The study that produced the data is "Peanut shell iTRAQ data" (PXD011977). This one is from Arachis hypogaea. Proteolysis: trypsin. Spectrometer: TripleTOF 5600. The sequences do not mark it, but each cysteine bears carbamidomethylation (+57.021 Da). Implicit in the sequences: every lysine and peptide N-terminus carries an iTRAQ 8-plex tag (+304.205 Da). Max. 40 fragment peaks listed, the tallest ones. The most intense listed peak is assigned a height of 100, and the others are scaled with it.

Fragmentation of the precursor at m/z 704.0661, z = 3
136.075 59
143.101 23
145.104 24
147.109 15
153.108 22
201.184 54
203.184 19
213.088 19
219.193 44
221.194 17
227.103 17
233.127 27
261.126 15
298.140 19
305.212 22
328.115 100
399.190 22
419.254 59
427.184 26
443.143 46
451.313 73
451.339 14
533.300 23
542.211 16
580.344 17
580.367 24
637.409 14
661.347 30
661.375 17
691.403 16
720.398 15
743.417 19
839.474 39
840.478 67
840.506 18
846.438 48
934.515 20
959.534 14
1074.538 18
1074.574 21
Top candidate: DAQTITPEALESVK - tentative
Observed mass: 2109.176 Da
Ion assignments: y1 at 451.313 | y3 at 637.409 | b6 at 934.515 | tag ion at 305.212